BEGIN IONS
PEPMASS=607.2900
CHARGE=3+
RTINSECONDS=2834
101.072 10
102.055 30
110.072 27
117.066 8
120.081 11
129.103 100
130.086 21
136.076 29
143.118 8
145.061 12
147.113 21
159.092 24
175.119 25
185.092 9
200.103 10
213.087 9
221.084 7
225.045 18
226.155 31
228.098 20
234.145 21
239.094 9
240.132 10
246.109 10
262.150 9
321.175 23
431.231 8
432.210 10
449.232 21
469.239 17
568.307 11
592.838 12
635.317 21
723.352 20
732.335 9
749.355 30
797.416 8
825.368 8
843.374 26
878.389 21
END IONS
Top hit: SGTEPKENVENWQSSK
ID confidence: very high, 99%
Modified residues: none
Molecular formula: C76H118N22O30
Monoisotopic mass: 1818.8384 Da
Order taken from the database: S1-G2, P5-N8
Fragment ions: 147.11 [y1+], 234.15 [y2+], 321.18 [y3+], 449.23 [y4+], 635.32 [y5+], 749.36 [y6+], 878.39 [y7+], 723.35 [y12++], 145.06 [b2+], 246.11 [b3+], 843.37 [b8+], 129.10 [y1-H2O+], 130.09 [y1-NH3+], 431.23 [y4-H2O+], 432.21 [y4-NH3+], 732.34 [y6-NH3+], 228.10 [b3-H2O+], 825.37 [b8-H2O+], 117.07 [a2+], 226.16 [PK internal], 469.24 [PKEN internal], 568.31 [PKENV internal], 101.07 [Imm-Q], 102.06 [Imm-E], 159.09 [Imm-W]

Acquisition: The sample was prepared from Homo sapiens. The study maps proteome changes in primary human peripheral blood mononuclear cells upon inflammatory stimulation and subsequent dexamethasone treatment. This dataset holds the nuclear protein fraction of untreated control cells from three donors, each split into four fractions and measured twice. Recorded for this sample: material: peripheral blood mononuclear cells; treatment: untreated control; extract: nuclear proteins; method: Q Exactive LC-MS/MS. Enzymatic digestion was performed using trypsin. Ions fragmented via HCD.